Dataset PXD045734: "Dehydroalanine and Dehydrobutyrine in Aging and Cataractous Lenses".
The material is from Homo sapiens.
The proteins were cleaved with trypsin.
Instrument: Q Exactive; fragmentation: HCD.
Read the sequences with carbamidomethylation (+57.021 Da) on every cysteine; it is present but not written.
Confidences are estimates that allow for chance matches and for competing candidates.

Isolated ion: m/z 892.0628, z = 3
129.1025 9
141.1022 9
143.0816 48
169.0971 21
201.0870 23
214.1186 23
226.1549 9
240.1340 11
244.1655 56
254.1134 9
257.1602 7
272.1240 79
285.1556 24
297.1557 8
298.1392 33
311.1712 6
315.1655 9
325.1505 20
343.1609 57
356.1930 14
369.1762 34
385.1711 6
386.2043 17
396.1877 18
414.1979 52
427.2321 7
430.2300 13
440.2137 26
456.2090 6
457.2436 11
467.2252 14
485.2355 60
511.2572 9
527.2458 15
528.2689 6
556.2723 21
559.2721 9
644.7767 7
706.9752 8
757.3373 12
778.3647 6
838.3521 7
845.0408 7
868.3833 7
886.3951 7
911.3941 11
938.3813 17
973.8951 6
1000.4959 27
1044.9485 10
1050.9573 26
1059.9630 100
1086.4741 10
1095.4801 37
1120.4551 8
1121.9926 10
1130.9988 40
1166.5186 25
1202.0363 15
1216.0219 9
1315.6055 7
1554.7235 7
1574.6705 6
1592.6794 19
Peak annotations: [(244.17, "y2 +PK"), (430.23, "y4 +GE"), (559.27, "y5 +E"), (1000.50, "y9"), (1315.61, "y12 +GEE"), (1554.72, "y15 +PAA"), (1059.96, "y21++"), (1095.48, "y22++ +A"), (1131.00, "y23++ +A"), (1166.52, "y24++ +A"), (1202.04, "y25++ +A"), (868.38, "y27+++ +AE"), (143.08, "b2 +AA"), (272.12, "b3 +E"), (343.16, "b4 +A"), (414.20, "b5 +A"), (485.24, "b6 +A"), (556.27, "b7 +A"), (1120.46, "b13"), (1216.02, "b26++"), (129.10, "y1-H2O"), (226.15, "y2-H2O"), (1050.96, "y21-H2O++"), (1086.47, "y22-H2O++"), (1121.99, "y23-H2O++"), (254.11, "b3-H2O"), (325.15, "b4-H2O"), (396.19, "b5-H2O"), (467.23, "b6-H2O"), (315.17, "a4"), (386.20, "a5"), (457.24, "a6"), (886.40, "parent-NH3+++"), (141.10, "int. AP-CO"), (169.10, "int. AP"), (201.09, "int. AE"), (214.12, "int. AAA"), (240.13, "int. AAP"), (285.16, "int. AAAA"), (297.16, "int. PAAG"), (311.17, "int. AAAP")]
Suggested sequence: AAEAAAAPAESAAPAAGEEPSKEEGEPK plus a calcium ion in place of two protons (+37.947 Da), site not determined
Probability: 0.40
Other candidates: none